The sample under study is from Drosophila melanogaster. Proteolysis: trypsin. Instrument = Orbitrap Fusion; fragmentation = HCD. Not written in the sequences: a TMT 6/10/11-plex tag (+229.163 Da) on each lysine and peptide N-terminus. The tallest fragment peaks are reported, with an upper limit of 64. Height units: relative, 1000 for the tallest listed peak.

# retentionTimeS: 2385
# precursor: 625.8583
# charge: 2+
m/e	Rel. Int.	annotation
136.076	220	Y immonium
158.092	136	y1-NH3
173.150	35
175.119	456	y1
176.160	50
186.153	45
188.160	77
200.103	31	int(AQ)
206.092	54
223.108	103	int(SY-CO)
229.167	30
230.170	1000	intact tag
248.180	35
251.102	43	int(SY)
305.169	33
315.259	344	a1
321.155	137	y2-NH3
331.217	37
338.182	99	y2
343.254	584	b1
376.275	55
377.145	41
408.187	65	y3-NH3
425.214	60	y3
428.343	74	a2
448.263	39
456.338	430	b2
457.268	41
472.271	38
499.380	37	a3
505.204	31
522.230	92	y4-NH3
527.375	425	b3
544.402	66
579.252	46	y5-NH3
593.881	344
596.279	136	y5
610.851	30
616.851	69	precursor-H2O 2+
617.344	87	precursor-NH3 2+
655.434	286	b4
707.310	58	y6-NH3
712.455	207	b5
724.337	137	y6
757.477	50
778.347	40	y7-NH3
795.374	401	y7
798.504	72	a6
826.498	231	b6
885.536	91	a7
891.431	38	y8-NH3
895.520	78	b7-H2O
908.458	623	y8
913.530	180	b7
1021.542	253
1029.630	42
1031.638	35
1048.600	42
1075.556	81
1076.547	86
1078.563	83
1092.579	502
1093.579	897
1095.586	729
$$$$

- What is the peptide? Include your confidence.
  LLAQGNSYR (confidence 0.99)

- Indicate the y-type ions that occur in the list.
  y1, y2, y3, y5, y6, y7 and y8.